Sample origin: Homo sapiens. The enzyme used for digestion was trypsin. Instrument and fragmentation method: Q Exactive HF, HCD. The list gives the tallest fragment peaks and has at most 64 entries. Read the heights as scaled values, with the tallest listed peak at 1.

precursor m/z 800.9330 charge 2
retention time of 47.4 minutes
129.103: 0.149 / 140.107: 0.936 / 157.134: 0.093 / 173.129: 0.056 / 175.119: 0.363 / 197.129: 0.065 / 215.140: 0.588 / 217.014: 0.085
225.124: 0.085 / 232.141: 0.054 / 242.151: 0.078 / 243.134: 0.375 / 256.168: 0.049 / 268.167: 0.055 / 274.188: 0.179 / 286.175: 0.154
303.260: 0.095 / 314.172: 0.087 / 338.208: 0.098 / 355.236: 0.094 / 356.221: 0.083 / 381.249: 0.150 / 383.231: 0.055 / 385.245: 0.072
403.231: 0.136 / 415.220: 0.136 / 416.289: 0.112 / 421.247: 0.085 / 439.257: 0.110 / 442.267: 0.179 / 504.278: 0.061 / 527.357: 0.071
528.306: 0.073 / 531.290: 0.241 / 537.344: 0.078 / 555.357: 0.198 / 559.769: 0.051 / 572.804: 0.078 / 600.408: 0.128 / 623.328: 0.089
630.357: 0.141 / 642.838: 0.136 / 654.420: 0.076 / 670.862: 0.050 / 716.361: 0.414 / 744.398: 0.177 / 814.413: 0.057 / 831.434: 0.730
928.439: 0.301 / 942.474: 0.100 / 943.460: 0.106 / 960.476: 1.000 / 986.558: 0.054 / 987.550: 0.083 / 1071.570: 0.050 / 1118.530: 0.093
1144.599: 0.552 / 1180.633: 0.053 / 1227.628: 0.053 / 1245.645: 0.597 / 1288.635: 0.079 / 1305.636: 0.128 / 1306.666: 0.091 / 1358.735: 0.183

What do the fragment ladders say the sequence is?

The precursor sits at m/z 800.9330 with charge 2+, so the neutral mass is 1599.851 Da.

Stepping through the y ions from the C-terminus, beginning from water plus a proton (19.018):
y1 175.119: +156.101 = R
y2 274.188: +99.069 = V
y3 403.231: +129.043 = E
y4 531.290: +128.059 = Q
y5 630.357: +99.067 = V
y6 744.398: +114.041 = N
y7 831.434: +87.036 = S
y8 960.476: +129.042 = E
y? 1144.599: +184.123 = a gap that fits A + L/I (order open)
y? 1245.645: +101.046 = T
y? 1358.735: +113.090 = L/I
Going from the last y ion to the whole peptide (MH+): 242.12 = a gap that fits E + L/I, or K + N (order open)

b ions in order from the N-terminus, measured from a proton (1.007):
b2 243.134: +242.127 = a gap that fits E + L/I, or K + N (order open)
b3 356.221: +113.087 = L/I

The steps fix [242.127 Da]LT[184.123 Da]ESNVQEVR, where a mass stands for residues that they leave open. Each L may be isoleucine.

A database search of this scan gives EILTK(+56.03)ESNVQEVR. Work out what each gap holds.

Gap 242.127 -> EI (242.127)
Gap 184.123 -> K(+56.03) (184.121)
Peptide mass: 1599.847 Da (calculated).

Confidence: very likely
Ion assignments: {"175.119": "y1", "274.188": "y2", "403.231": "y3", "531.290": "y4", "630.357": "y5", "744.398": "y6", "831.434": "y7", "960.476": "y8", "1144.599": "y9", "572.804": "y9^2+", "1245.645": "y10", "623.328": "y10^2+", "1358.735": "y11", "243.134": "b2", "356.221": "b3", "814.413": "y7-17", "942.474": "y8-18", "1227.628": "y10-18", "670.862": "y11-18^2+", "225.124": "b2-18", "338.208": "b3-18", "439.257": "b4-18", "1180.633": "b10-18", "215.140": "a2", "268.167": "int TK(+56.03)-18", "286.175": "int TK(+56.03)", "314.172": "int K(+56.03)E", "415.220": "int TK(+56.03)E", "528.306": "int LTK(+56.03)E"}